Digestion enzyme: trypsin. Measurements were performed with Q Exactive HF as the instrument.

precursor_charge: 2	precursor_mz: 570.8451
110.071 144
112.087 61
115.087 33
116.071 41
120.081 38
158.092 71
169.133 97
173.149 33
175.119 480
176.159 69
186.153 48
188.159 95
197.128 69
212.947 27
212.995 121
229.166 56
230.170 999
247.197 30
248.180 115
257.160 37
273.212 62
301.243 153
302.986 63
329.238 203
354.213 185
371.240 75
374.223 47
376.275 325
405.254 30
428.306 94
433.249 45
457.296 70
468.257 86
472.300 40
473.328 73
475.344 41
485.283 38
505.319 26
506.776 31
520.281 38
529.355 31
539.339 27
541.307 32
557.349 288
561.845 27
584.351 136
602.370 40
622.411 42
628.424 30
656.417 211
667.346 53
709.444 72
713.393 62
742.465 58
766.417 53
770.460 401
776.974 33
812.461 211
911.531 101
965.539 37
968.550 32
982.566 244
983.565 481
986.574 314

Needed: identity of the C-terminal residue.
Arginine (R)

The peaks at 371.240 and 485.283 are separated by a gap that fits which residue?
Gap: 114.043 | Match: asparagine (N) | Residue mass: 114.043

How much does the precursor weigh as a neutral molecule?
Neutral mass = 2 × (m/z − 1.00728) = 1139.676 Da.

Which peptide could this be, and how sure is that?
[TMT6plex]-VVEVNPVR
Probability correct: 0.99

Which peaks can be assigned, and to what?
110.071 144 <unknown>
112.087 61 <immonium R-NH3>
115.087 33 <unknown>
116.071 41 <unknown>
120.081 38 <unknown>
158.092 71 <y(1)-NH3>
169.133 97 <unknown>
173.149 33 <unknown>
175.119 480 <y(1)>
176.159 69 <unknown>
186.153 48 <unknown>
188.159 95 <unknown>
197.128 69 <unknown>
212.947 27 <unknown>
212.995 121 <unknown>
229.166 56 <unknown>
230.170 999 <whole tag>
247.197 30 <unknown>
248.180 115 <unknown>
257.160 37 <y(2)-NH3>
273.212 62 <unknown>
301.243 153 <a(1)>
302.986 63 <unknown>
329.238 203 <b(1)>
354.213 185 <y(3)-NH3>
371.240 75 <y(3)>
374.223 47 <unknown>
376.275 325 <unknown>
405.254 30 <unknown>
428.306 94 <b(2)>
433.249 45 <unknown>
457.296 70 <unknown>
468.257 86 <y(4)-NH3>
472.300 40 <unknown>
473.328 73 <unknown>
475.344 41 <unknown>
485.283 38 <y(4)>
505.319 26 <unknown>
506.776 31 <unknown>
520.281 38 <unknown>
529.355 31 <a(3)>
539.339 27 <b(3)-H2O>
541.307 32 <unknown>
557.349 288 <b(3)>
561.845 27 <precursor-H2O(2+)>
584.351 136 <y(5)>
602.370 40 <unknown>
622.411 42 <unknown>
628.424 30 <a(4)>
656.417 211 <b(4)>
667.346 53 <unknown>
709.444 72 <unknown>
713.393 62 <y(6)>
742.465 58 <a(5)>
766.417 53 <unknown>
770.460 401 <b(5)>
776.974 33 <unknown>
812.461 211 <y(7)>
911.531 101 <unknown>
965.539 37 <unknown>
968.550 32 <unknown>
982.566 244 <unknown>
983.565 481 <unknown>
986.574 314 <unknown>

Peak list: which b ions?
b1, b2, b3, b4 and b5.

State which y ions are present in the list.
y1, y3, y4, y5, y6 and y7.